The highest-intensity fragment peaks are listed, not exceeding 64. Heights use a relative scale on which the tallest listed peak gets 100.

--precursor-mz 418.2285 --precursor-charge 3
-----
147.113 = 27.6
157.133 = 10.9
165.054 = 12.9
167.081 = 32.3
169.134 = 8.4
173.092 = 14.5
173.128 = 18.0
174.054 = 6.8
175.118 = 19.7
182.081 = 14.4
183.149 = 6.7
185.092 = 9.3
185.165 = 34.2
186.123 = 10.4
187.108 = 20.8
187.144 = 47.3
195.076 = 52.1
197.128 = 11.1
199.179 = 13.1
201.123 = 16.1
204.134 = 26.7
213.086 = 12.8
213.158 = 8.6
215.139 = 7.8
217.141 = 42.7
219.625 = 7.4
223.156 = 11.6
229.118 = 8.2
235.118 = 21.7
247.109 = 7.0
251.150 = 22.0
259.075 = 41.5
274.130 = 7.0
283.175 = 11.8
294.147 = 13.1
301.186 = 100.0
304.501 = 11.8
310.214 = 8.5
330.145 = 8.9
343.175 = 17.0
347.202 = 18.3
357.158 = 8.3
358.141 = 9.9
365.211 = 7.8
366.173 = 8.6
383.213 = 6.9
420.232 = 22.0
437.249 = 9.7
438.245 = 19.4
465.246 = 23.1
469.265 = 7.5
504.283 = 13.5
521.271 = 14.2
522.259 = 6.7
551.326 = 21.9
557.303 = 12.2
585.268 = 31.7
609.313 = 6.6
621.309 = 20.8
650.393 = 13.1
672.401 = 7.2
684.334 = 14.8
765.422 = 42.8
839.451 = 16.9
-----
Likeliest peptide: QM(ox)VIDVLHPGK (99%)
Chemical formula: C55H93N15O16S
Calculated mass: 1251.6645 Da
Precursor error: -0.7 ppm
Bond coverage: 7 of 10
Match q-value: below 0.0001
Protein match: Small ribosomal subunit protein eS24 (RPS24, P62847)
Position in protein: 22-32
Precursor neutral mass: 1251.664 Da
Interpreted peaks: 147.11 (y1); 186.12 (y2-H2O); 187.11 (y2-NH3); 204.13 (y2); 219.63 (y4^2); 259.08 (b2-NH3); 283.18 (y3-H2O); 301.19 (y3); 357.16 (b3-H2O); 358.14 (b3-NH3); 383.21 (y7^2); 420.23 (y4-H2O); 438.25 (y4); 465.25 (int DVLH); 551.33 (y5); 585.27 (b5-H2O); 650.39 (y6); 684.33 (b6-H2O); 765.42 (y7)

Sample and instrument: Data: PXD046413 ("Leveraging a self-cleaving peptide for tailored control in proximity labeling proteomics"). Sample species: Homo sapiens. Experimental condition: material: cells; extract: streptavidin pull-down of biotinylated proteins. Proteins were subjected to digestion with trypsin. The data come from Q Exactive HF. The software merged each recognised isotope cluster into one peak at charge 1.